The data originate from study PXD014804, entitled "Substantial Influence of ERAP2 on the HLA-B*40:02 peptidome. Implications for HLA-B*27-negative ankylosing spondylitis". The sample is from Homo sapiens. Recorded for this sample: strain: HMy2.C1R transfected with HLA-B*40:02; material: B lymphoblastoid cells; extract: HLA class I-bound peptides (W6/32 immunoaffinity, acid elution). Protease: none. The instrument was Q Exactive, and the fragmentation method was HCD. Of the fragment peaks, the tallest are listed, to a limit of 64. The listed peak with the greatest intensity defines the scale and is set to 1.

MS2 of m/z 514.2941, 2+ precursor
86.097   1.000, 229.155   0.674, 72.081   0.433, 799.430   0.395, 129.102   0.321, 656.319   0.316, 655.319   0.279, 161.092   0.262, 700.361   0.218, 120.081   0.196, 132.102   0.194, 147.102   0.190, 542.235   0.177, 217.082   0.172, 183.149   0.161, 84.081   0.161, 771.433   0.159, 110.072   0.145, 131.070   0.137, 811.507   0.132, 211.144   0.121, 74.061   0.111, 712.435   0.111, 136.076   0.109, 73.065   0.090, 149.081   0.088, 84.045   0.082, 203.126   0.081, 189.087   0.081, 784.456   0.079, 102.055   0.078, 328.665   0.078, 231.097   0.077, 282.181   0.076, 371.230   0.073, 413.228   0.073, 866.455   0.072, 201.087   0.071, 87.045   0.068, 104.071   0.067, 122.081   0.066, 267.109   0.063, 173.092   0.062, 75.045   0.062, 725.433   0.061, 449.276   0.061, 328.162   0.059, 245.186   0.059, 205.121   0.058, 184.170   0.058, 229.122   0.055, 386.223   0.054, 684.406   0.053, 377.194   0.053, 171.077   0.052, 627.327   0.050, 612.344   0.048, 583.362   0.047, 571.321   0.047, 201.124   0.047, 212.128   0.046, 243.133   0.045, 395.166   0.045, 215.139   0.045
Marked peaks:
132.102: y_1
229.155: y_2
712.435: y_6
811.507: y_7
217.082: b_2
700.361: b_6
799.430: b_7
211.144: y_2-H2O
74.061: a_1
189.087: a_2
771.433: a_7
72.081: immonium V
86.097: immonium L/I
Putative IDs:
#1 TDVIRDVPL (prob. 99%)
Molecular formula: C45H78N12O15; Calculated mass: 1026.5710 Da; Precursor mass error: +2.6 ppm; Cleavages seen: 5 of 8; Protein match: F-box/LRR-repeat protein 18 (FBXL18, Q96ME1); Location: 688-696; Observed mass: 1026.574 Da